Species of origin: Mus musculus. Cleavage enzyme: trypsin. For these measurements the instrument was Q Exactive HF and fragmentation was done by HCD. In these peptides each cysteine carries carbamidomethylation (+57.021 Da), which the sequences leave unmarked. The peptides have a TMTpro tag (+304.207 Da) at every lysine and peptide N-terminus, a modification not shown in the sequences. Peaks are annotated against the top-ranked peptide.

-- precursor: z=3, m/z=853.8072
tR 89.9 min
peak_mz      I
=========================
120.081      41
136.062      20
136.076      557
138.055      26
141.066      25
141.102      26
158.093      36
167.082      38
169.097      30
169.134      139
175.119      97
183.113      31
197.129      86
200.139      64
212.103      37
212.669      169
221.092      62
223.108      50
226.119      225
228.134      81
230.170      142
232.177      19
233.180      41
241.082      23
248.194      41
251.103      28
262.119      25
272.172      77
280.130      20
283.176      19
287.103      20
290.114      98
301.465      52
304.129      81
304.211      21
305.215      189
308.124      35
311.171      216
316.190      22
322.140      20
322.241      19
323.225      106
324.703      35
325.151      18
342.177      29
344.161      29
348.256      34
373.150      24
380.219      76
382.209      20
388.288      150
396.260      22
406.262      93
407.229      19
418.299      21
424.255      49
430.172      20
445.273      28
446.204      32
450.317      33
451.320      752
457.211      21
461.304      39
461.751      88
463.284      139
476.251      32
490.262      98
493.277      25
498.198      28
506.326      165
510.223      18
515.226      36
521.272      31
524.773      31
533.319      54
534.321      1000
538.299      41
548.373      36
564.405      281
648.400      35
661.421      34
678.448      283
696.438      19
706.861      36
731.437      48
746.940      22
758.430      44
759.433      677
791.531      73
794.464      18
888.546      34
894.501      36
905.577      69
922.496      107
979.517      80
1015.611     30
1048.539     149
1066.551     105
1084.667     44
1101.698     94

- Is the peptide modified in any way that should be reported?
  None to report.

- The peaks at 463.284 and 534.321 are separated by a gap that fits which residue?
  The spacing comes out at 71.037. That corresponds to alanine (A), residue mass 71.037.

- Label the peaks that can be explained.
  534.32 b3, 451.32 y1, 759.43 b5, 136.08 imm. Y, 678.45 y3, 564.41 y2, 226.12 internal PQ, 311.17 internal PVN, 305.22 whole tag, 506.33 a3, 1048.54 b8-H2O, 169.13 internal PV-CO, 463.28 b2, 922.50 b6, 1066.55 b8, 290.11 internal YGS-H2O, 1101.70 y7, 406.26 b1, 197.13 internal PV, 304.13 internal YGT-H2O, 228.13 internal NL, 979.52 b7, 791.53 y4, 905.58 y5, 200.14 internal NL-CO, 221.09 internal YG, 223.11 internal SY-CO, 424.26 internal PVNL, 731.44 a5, 1084.67 y7-NH3, 538.30 internal PVNLN, 894.50 a6, 308.12 internal YGS, 888.55 y5-NH3, 661.42 y3-NH3, 446.20 internal PQYG, 169.10 internal AP, 342.18 internal NLN, 251.10 internal SY, 445.27 b2-H2O, 141.10 internal AP-CO, 382.21 internal APVN, 322.14 internal YGT

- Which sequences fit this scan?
  1) TGAPQYGSYGTAPVNLNIK 0.99

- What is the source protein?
  Pre-mRNA 3'-end-processing factor FIP1 (Fip1l1, Q9D824), residues 104 to 122.

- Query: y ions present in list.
  y1, y2, y3, y4, y5 and y7.

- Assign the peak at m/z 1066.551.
  Assignment for m/z 1066.551: b8, i.e. the first 8 residues (TGAPQYGS), charge 1+.